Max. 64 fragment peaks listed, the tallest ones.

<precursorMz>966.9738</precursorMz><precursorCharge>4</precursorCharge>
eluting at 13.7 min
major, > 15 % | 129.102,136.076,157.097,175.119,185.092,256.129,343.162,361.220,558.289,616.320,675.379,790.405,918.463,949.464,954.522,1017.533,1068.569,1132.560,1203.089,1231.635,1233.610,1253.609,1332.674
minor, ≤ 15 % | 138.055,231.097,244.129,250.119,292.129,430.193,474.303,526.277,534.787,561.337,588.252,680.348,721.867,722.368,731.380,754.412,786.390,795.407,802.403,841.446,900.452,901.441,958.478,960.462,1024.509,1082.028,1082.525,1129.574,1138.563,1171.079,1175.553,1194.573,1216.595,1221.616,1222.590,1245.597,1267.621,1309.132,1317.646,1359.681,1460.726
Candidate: SPASSKPVSINYQTEIDKPSQM[Oxidation]QVTDVQDNSISVR
Conf.: 0.90
Runners-up: SPASSKPVSINYQTEIDKP[Oxidation]SQMQVTDVQDNSISVR (0.05)
Monoisotopic mass: 3863.8847 Da | Precursor mass error: -4.8 ppm | Matched intensity: 83% | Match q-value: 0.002 | Cleavage: one end was not made by the enzyme
Identified fragments, assuming the first:
175.119: y1
361.220: y3
474.303: y4
561.337: y5
675.379: y6
790.405: y7
918.463: y8
1017.533: y9
1132.560: y10
1233.610: y11
1332.674: y12
960.462: y17(2+)
1024.509: y18(2+)
1082.028: y19(2+)
1138.563: y20(2+)
1253.609: y22(2+)
1317.646: y23(2+)
185.092: b2
256.129: b3
343.162: b4
430.193: b5
558.289: b6
754.412: b8
841.446: b9
954.522: b10
1068.569: b11
534.787: b11(2+)
1231.635: b12
616.320: b12(2+)
1359.681: b13
680.348: b13(2+)
1460.726: b14
1129.574: b21(2+)
1203.089: b22(2+)
900.452: y8-H2O
901.441: y8-NH3
1221.616: y22-CH4SO(2+)
1309.132: y23-NH3(2+)
526.277: b11-NH3(2+)
721.867: b14-H2O(2+)
722.368: b14-NH3(2+)
786.390: b15-H2O(2+)
1194.573: b22-NH3(2+)
157.097: a2
231.097: internal TE
244.129: internal DK
292.129: internal YQ
136.076: Imm-Y
1082.525: y19(2+) isotope

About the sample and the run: Experimental condition: strain: H9c2. Peptides were generated by digestion with trypsin. Fragmentation by HCD.